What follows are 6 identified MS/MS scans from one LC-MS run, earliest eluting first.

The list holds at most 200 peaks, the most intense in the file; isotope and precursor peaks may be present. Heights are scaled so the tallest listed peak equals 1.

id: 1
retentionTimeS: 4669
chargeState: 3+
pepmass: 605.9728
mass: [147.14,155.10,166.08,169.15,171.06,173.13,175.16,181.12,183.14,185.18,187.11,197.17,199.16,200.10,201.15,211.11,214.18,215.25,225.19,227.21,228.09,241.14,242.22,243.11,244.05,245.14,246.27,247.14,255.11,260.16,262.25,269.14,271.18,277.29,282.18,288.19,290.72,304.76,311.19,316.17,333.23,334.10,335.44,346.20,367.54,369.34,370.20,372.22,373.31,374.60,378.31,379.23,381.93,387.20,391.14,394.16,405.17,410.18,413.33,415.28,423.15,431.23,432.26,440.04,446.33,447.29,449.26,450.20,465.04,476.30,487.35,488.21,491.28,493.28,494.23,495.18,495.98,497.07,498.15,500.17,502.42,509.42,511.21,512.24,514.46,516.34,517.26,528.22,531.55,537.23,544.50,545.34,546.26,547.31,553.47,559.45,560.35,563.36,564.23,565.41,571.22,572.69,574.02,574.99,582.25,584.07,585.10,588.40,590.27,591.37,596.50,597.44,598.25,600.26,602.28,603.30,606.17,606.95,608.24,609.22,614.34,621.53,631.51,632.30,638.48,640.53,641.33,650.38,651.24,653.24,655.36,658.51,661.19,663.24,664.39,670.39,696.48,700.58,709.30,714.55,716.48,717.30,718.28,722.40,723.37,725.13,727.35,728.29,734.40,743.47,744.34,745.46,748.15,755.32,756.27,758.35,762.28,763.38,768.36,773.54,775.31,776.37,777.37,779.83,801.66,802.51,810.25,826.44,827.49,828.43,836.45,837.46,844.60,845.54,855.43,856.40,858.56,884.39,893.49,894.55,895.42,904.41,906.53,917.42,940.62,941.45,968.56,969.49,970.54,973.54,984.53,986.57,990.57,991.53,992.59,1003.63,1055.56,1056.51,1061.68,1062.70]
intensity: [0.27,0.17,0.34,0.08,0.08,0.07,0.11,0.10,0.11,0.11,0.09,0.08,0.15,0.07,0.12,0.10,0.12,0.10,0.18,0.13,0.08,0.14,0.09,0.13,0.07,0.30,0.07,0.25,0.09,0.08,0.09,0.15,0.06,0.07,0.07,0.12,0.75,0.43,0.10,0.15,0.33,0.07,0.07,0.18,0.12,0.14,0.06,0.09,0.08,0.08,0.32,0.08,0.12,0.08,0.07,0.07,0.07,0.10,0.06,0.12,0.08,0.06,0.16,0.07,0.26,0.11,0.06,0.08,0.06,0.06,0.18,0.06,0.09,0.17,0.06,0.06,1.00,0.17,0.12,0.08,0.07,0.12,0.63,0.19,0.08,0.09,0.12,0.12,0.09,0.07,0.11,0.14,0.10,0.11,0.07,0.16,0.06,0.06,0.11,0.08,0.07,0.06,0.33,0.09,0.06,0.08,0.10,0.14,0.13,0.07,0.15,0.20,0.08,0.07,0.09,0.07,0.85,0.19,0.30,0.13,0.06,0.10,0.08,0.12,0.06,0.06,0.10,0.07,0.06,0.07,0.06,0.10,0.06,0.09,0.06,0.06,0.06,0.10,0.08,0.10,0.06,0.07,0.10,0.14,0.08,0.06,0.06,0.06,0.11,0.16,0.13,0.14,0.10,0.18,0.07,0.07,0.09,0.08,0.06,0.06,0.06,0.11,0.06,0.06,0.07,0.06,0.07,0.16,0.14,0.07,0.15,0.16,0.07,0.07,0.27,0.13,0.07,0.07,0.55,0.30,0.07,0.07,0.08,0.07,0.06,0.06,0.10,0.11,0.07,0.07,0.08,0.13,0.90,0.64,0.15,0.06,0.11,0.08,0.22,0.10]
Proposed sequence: VM[Oxidation]YTPM[Oxidation]APGNYLISVK
Probability: 0.99
Formula: C82H130N18O24S2
Matched intensity: 31%
Protein's organism: Homo sapiens
Residues whose order the peaks leave open: V1-M2, S14-V15
Peak assignments: y1 = 147.14, b2 = 247.14, b5++ = 304.76, y3-NH3 = 316.17, y3 = 333.23, b6++ = 378.31, b3 = 410.18, y4 = 446.33, y9++ = 495.98, b4 = 511.21, b4 isotope = 512.24, y10++ = 531.55, y5 = 559.45, y5 isotope = 560.35, b5-H2O = 590.27, b5 = 608.24, b5 isotope = 609.22, y6 = 722.40, b6 = 755.32, b6 isotope = 756.27, b7 or b15-H2O++ = 826.44, y7 = 836.45, y8 = 893.49, y8 isotope = 894.55, y9 = 990.57, y9 isotope = 991.53, y10 = 1061.68, y10 isotope = 1062.70

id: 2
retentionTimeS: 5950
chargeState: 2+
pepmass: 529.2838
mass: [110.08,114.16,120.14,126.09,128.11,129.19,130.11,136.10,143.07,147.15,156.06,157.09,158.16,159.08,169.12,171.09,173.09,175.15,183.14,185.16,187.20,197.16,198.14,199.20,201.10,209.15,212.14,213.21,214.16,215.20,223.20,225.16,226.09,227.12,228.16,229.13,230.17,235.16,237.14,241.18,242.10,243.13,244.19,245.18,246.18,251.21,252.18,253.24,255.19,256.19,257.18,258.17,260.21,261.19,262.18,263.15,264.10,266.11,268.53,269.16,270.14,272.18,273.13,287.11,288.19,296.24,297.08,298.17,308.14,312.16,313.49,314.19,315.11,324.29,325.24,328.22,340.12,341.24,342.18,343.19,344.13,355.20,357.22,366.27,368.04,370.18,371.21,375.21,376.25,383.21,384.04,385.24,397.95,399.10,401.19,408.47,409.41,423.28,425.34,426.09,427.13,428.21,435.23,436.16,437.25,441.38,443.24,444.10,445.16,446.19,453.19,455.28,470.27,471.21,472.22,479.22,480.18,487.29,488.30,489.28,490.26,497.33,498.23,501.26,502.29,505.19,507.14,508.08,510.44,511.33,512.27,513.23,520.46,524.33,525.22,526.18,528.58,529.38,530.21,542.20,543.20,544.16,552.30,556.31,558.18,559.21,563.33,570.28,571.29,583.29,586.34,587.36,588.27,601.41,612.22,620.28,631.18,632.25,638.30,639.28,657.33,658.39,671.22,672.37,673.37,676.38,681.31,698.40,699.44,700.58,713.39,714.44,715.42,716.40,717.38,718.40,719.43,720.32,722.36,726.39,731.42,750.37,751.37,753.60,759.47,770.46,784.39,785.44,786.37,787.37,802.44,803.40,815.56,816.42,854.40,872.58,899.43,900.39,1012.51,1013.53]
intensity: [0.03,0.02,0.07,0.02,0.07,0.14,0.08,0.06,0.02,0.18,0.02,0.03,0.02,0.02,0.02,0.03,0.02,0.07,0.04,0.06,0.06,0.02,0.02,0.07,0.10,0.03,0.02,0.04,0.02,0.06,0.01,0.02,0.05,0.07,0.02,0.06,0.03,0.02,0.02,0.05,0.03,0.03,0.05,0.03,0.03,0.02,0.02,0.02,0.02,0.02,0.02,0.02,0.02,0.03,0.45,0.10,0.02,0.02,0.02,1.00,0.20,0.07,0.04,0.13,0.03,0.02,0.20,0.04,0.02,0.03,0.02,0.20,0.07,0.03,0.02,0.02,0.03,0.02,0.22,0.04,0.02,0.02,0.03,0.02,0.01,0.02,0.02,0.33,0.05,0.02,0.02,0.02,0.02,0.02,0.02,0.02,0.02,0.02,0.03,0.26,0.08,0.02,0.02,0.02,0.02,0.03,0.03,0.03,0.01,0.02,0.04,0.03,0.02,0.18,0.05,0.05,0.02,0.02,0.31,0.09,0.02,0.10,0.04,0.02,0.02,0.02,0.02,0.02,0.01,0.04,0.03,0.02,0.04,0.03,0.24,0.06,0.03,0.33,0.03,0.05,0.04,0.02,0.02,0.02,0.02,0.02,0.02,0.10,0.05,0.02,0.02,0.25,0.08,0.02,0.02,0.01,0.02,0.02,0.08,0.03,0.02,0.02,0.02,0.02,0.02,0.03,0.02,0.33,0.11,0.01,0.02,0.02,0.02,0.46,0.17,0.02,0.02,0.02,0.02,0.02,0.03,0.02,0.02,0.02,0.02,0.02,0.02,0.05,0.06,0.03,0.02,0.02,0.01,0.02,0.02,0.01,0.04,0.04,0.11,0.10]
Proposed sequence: C[Nethylmaleimide]IEVLIDK
Probability: 0.99
Formula: C47H80N10O15S
Matched intensity: 31%
Residues whose order the peaks leave open: C1-I2
Peak assignments: y1-H2O = 129.19, y1 = 147.15, a1 = 201.10, y2-H2O = 244.19, y2 = 262.18, a2 = 314.19, b2 = 342.18, y3-H2O = 357.22, y3 = 375.21, y3 isotope = 376.25, a3 = 443.24, b3-H2O = 453.19, b3 = 471.21, b3 isotope = 472.22, y4 = 488.30, y4 isotope = 489.28, b4-H2O = 552.30, b4 = 570.28, b4 isotope = 571.29, y5 = 587.36, y5 isotope = 588.27, y6 = 716.40, y6 isotope = 717.38

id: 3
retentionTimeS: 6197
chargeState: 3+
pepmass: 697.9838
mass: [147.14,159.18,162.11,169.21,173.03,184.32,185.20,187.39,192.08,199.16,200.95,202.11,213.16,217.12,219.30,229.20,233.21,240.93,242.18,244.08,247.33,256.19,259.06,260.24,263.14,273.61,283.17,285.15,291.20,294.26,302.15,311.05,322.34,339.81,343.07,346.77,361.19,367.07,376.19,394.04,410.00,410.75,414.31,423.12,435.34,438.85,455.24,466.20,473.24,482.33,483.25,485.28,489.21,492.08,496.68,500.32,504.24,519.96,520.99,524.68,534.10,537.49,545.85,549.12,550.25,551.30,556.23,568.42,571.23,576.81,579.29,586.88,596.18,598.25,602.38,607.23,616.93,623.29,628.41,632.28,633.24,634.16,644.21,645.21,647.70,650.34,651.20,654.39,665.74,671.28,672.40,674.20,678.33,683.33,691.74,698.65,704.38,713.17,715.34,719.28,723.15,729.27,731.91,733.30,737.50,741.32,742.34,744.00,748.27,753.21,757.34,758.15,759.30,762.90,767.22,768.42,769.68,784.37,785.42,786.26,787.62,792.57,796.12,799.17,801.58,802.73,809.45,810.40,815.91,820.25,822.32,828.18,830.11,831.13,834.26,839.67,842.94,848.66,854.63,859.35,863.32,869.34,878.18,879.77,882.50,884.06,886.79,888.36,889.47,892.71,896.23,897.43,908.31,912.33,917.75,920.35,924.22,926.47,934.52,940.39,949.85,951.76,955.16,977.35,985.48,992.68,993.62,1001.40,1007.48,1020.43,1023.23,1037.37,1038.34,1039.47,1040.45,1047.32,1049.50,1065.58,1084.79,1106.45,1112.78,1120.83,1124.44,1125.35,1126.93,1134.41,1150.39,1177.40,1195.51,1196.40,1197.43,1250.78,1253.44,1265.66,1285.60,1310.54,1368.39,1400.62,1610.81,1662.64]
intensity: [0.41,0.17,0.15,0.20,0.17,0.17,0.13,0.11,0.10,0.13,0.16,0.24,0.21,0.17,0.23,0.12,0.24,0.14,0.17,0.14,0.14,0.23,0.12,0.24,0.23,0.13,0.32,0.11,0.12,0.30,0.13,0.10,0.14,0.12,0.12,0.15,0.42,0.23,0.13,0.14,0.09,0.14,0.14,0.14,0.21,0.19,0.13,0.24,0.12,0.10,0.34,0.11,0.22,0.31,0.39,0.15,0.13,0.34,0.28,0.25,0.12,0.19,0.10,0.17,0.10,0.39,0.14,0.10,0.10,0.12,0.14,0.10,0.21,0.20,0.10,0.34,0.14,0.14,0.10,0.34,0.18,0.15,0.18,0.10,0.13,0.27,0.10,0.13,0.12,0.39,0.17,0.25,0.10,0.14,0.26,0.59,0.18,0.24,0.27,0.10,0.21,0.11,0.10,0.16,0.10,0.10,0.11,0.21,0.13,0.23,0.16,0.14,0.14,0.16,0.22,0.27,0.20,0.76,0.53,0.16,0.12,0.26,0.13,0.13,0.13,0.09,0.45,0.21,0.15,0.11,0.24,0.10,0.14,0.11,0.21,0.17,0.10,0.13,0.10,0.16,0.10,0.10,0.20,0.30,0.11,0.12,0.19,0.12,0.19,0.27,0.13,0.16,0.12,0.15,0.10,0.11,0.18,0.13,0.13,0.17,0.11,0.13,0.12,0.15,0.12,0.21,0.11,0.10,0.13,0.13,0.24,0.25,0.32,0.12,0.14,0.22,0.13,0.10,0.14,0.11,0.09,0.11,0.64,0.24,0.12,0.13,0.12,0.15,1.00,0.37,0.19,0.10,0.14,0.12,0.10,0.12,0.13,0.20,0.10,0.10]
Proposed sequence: WDPTGNLLASC[Nethylmaleimide]SDDMTLK
Probability: 0.99
Formula: C89H138N22O32S2
Matched intensity: 20%
Residues whose order the peaks leave open: W1-D2, P3-G5, S12-D13, D14-M15
Peak assignments: y1 = 147.14, y2-H2O = 242.18, y2 = 260.24, b2 = 302.15, y3 = 361.19, y10++ = 598.25, y5 = 607.23, b6 = 671.28, b6 isotope = 672.40, y6-H2O = 704.38, y13++ = 768.42, b7 = 784.37, y7 = 809.45, y7 isotope = 810.40, b8 = 897.43, y8-NH3 = 1020.43, y8 = 1037.37, y9 = 1124.44, y9 isotope = 1125.35, y10 = 1195.51, y10 isotope = 1196.40

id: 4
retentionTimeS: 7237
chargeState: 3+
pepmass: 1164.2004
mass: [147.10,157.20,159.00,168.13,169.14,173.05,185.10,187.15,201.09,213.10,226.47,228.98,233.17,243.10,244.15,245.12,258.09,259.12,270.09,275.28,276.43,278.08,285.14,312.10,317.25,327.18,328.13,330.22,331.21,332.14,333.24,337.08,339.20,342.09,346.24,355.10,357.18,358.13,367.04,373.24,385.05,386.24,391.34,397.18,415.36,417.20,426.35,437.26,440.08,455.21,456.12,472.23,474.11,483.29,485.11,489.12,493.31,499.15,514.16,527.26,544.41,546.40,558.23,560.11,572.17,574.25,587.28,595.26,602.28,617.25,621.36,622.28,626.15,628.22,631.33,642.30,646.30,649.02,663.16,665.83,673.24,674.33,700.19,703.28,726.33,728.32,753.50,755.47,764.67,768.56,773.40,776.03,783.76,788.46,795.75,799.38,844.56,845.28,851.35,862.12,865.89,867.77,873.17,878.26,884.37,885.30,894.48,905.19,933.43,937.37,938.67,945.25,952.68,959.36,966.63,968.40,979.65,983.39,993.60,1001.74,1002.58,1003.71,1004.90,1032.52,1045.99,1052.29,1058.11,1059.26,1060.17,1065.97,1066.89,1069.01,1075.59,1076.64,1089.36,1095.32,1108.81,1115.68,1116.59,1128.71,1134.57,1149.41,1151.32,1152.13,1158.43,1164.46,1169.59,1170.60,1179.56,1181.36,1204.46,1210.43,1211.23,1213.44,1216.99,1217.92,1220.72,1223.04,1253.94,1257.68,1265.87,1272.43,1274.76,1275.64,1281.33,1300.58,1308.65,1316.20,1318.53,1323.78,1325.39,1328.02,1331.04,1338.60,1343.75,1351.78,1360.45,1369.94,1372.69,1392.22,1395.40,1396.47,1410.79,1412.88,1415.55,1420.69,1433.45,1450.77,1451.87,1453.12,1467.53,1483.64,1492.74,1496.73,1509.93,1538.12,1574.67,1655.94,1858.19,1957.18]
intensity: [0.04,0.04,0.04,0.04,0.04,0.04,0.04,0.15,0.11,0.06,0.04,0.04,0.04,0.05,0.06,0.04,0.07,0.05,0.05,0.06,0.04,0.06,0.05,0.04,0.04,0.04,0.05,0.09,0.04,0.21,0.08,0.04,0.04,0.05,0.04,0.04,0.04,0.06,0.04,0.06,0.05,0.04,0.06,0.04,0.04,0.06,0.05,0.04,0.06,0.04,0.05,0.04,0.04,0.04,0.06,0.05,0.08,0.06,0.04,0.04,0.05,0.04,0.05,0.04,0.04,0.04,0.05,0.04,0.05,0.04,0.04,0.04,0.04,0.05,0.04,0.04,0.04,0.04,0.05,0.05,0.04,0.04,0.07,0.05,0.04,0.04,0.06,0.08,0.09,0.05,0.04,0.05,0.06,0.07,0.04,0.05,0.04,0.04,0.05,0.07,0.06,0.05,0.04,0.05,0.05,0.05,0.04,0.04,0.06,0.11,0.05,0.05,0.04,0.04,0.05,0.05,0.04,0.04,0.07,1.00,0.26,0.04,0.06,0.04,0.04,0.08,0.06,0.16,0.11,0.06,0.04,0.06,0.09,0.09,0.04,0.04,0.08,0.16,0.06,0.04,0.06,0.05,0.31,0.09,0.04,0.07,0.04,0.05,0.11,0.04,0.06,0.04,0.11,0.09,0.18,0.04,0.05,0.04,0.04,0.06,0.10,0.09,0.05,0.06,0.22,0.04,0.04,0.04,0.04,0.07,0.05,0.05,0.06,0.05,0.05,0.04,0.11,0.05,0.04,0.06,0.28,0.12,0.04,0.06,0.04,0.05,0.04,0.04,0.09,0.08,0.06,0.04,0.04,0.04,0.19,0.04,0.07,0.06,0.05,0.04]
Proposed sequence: GEASEDLC[Nethylmaleimide]EMALDPELLLLRDDGEEEFAGAK
Probability: 0.90
Formula: C148H232N36O57S2
Matched intensity: 25%
Protein's organism: Homo sapiens
Residues whose order the peaks leave open: G1-E2, A3-E5, L12-D13, P14-D22, G23-E25, A28-A30
Peak assignments: y1 = 147.10, b2 = 187.15, y2-NH3 = 201.09, y4 = 346.24, b5 = 474.11, y5 = 493.31, y6 = 622.28, y9 = 937.37, y18++ = 1001.74, b9 or y19++ = 1059.26, b19-H2O++ = 1075.59, y20++ = 1115.68, y21++ = 1151.32, b21-H2O++ = 1211.23, y22++ = 1216.99, y23-H2O++ or y23-NH3++ = 1272.43, y23++ = 1281.33, y24++ = 1395.40, y25++ = 1451.87

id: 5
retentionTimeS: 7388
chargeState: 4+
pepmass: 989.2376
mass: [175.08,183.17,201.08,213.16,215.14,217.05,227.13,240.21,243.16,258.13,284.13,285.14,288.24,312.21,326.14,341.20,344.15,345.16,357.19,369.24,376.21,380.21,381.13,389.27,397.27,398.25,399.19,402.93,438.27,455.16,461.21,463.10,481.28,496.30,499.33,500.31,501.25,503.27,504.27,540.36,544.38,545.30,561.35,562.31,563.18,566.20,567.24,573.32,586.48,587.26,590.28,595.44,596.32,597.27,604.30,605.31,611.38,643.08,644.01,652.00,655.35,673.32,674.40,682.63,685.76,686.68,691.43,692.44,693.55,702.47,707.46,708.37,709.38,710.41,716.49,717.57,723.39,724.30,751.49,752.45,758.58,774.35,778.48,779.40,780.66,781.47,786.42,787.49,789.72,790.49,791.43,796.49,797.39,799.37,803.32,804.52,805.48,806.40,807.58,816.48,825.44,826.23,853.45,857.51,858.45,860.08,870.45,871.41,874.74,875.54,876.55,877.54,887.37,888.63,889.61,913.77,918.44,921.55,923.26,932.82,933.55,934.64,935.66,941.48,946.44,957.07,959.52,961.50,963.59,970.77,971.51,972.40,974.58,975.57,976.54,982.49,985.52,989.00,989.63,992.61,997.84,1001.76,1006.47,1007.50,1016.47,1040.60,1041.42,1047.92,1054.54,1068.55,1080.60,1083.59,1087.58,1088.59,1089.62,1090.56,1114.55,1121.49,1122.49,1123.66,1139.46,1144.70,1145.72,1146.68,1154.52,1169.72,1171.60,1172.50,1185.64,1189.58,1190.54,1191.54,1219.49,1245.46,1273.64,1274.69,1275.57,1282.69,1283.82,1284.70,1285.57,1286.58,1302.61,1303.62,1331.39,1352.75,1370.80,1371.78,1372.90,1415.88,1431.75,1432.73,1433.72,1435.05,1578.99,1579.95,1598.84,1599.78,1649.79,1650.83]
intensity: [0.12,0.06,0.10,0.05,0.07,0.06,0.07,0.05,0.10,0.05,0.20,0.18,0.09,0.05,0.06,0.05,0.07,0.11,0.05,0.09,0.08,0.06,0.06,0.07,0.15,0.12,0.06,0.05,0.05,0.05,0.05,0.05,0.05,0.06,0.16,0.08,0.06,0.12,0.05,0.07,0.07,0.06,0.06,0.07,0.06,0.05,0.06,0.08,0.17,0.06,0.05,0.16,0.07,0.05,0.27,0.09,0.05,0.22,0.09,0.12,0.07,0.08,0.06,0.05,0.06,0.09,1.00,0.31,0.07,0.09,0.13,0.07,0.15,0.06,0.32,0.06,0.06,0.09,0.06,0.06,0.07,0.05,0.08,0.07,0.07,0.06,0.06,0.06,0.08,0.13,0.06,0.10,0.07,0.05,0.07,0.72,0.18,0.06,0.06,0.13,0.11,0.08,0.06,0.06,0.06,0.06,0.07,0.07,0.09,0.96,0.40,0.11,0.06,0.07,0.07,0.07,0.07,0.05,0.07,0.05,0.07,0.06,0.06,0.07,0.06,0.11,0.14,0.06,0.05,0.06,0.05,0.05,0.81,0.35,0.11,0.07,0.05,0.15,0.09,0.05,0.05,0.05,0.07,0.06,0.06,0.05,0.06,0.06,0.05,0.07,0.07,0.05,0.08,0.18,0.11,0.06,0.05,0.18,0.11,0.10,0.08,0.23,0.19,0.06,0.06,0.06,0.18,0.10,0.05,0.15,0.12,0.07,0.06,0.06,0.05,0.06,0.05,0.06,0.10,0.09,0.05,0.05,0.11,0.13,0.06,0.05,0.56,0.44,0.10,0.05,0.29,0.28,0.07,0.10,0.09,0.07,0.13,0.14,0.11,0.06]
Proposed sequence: FHLTPLSYETLEFASGFASEQC[Nethylmaleimide]PEGIVAISTNTLR
Probability: 0.99
Formula: C178H269N43O57S
Matched intensity: 49%
Residues whose order the peaks leave open: F1-T4, P5-L6, F13-A14, S15-Q21, P23-E24
Peak assignments: y1 = 175.08, y2 = 288.24, b3-H2O = 380.21, y3 = 389.27, b4-H2O = 481.28, b4 = 499.33, y4 = 503.27, y4 isotope = 504.27, b10++ = 595.44, y5 = 604.30, y5 isotope = 605.31, b11++ = 652.00, y6 = 691.43, y6 isotope = 692.44, b6 = 709.38, b6 isotope = 710.41, b12++ = 716.49, b7-H2O = 778.48, b7 = 796.49, y7 = 804.52, y7 isotope = 805.48, b14++ = 825.44, y8-H2O = 857.51, y8 = 875.54, y8 isotope = 876.55, b8-H2O = 941.48, b8 = 959.52, y9 = 974.58, y9 isotope = 975.57, y10 = 1087.58, b9 = 1088.59, b9 isotope = 1089.62, y11 = 1144.70, y11 isotope = 1145.72, b10-H2O = 1171.60, b10-H2O isotope = 1172.50, b10 = 1189.58, b10 isotope = 1190.54, b22-H2O++ = 1283.82, b11 = 1302.61, y13-H2O = 1352.75, y13 = 1370.80, y13 isotope = 1371.78, b12 = 1431.75, b12 isotope = 1432.73, y14 = 1598.84, y14 isotope = 1599.78, b14 = 1649.79, b14 isotope = 1650.83

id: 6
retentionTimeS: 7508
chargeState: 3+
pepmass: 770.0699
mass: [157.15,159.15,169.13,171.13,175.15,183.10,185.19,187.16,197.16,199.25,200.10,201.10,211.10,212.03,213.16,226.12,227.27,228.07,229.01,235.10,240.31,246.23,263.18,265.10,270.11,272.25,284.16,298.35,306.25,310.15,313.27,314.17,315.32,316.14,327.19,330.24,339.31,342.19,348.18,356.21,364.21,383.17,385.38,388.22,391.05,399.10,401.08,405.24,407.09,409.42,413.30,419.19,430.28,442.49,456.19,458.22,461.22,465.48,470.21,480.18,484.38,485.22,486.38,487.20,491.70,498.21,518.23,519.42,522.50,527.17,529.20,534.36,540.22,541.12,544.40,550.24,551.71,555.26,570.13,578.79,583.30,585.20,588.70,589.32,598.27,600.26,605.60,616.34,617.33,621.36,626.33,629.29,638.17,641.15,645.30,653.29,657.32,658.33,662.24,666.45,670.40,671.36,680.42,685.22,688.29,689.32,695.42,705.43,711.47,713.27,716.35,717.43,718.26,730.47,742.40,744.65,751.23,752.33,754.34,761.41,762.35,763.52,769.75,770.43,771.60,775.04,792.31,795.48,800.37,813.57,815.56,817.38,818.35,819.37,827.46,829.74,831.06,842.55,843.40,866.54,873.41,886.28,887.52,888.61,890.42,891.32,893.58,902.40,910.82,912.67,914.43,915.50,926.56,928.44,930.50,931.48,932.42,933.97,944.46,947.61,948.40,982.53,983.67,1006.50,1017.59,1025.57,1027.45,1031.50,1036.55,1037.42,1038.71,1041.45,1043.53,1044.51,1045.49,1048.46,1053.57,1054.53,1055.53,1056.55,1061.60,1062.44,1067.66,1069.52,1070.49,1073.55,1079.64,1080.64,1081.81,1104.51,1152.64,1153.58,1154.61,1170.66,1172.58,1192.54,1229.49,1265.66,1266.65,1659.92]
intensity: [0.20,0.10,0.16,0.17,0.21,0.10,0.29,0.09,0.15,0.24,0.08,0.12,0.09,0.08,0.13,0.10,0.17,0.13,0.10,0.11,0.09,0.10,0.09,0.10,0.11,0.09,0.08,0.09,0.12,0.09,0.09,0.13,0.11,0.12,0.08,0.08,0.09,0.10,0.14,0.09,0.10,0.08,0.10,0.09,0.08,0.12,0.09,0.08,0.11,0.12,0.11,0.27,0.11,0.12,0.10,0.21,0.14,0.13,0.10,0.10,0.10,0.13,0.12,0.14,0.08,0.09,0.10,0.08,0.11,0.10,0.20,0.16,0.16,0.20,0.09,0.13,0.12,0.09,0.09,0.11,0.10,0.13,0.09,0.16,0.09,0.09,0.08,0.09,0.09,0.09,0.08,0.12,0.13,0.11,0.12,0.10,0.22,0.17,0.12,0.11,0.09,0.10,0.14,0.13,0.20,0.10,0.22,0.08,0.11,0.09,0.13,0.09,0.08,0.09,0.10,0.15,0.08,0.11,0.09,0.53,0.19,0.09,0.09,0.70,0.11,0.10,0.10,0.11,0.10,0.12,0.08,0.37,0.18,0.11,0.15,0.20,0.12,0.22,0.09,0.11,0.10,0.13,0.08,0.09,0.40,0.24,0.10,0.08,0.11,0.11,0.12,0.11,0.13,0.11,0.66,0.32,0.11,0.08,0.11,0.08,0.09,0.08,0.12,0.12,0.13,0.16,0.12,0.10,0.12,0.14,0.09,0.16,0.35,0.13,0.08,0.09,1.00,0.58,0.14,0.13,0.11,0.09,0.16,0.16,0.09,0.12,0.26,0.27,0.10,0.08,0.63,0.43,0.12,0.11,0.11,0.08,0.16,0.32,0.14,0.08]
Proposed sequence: ALEM[Oxidation]GAVEILIVYENLDIMR
Probability: 0.99
Formula: C102H170N24O32S2
Matched intensity: 31%
Residues whose order the peaks leave open: A1-L2, N15-L16
Peak assignments: a2 or y1-H2O = 157.15, y1 = 175.15, b2 = 185.19, y2 = 306.25, b3 = 314.17, y3 = 419.19, b4 = 461.22, b5 = 518.23, b10++ = 522.50, y4 = 534.36, b11++ = 578.79, b6 = 589.32, b7 = 688.29, b7 isotope = 689.32, y6 = 761.41, y6 isotope = 762.35, b8 = 817.38, b8 isotope = 818.35, y7-NH3 = 873.41, y7 = 890.42, y7 isotope = 891.32, b9 = 930.50, b9 isotope = 931.48, b10 = 1043.53, b10 isotope = 1044.51, y8 = 1053.57, y8 isotope = 1054.53, b19++ = 1067.66, y9 = 1152.64, y9 isotope = 1153.58, y10 = 1265.66, y10 isotope = 1266.65

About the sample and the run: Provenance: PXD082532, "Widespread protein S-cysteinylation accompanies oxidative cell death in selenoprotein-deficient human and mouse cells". Organisms in this study: Homo sapiens and Mus musculus. Recorded for this sample: extract: in-gel tryptic digest. Protein cleavage by trypsin. The spectra come from Orbitrap Fusion Lumos, and fragmentation was by HCD. Expect fragment mass errors of up to 0.5 m/z.